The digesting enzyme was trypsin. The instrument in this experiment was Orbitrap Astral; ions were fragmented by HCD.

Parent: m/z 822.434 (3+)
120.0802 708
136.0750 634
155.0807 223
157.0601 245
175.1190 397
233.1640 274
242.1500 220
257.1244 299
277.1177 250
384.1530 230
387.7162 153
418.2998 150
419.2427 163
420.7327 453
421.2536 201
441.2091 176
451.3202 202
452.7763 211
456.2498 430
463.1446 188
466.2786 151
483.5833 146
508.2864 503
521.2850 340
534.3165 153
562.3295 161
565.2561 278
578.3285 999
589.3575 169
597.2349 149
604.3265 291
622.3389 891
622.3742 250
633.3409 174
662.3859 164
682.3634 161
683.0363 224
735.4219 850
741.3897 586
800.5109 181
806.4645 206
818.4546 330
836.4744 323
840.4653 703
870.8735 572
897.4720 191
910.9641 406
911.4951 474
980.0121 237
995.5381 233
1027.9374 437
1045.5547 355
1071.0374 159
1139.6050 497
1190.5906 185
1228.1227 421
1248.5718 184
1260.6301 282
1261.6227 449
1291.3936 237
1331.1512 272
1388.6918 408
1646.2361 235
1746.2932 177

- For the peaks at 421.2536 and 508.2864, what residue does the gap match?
  Here the gap is 87.0328, a match for serine (S) with its residue mass of 87.0320.

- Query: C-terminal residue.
  It is arginine (R).

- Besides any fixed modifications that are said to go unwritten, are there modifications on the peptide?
  Reportable modification: yes; a TMTpro tag on the N-terminus.

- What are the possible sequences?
  - (tmtpro)-ESTITLQQAEYEFLSFVR (confidence 0.99)

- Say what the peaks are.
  {"622.3389": "b3", "735.4219": "b4", "120.0802": "immonium F", "136.0750": "immonium Y", "508.2864": "y4", "1388.6918": "y11", "175.1190": "y1", "521.2850": "b2", "818.4546": "b5-H2O", "836.4744": "b5", "604.3265": "b3-H2O", "1260.6301": "y10", "421.2536": "y3", "897.4720": "y7"}